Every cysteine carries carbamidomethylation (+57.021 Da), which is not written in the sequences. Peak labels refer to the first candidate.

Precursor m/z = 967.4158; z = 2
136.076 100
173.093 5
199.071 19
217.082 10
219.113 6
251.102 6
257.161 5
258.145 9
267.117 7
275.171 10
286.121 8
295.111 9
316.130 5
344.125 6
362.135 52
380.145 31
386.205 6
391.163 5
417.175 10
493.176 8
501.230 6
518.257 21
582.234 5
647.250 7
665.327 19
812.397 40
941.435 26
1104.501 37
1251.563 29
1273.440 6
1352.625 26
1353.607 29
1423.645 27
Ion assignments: imm(Y) at 136.076, int. AT at 173.093, b2-18 at 199.071, b2 at 217.082, int. SY at 251.102, y2-18 at 257.161, y2-17 at 258.145, int. YM-28 at 267.117, y2 at 275.171, int. YM at 295.111, b3-18 at 362.135, b3 at 380.145, y3-18 at 386.205, int. FNE at 391.163, b4-18 at 493.176, y4-17 at 501.230, y4 at 518.257, y5 at 665.327, y6 at 812.397, y7 at 941.435, y8 at 1104.501, y9 at 1251.563, y10 at 1352.625, y11 at 1423.645
ID: ESYMATFYEFFNEQK (99%)
Modifications: none; Molecular formula: C90H120N18O28S; Monoisotopic mass: 1932.8240 Da; Mass error: -3.6 ppm; Intensity explained: 86%; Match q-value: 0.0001; Source protein: Ras GTPase-activating protein 3 (Rasa3, Q60790); Organism: Mus musculus; Precursor neutral mass: 1932.817 Da

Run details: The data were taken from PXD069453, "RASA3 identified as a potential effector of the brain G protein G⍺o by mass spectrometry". Sample origin: Mus musculus. Experimental condition: material: whole brain lysate immunoprecipitate; treatment: anti-Gαo IP, GTPγS; dose: 100 µM nucleotide; extract: gel plug in-gel tryptic digest. Protease used: trypsin. The instrument was Q Exactive Plus.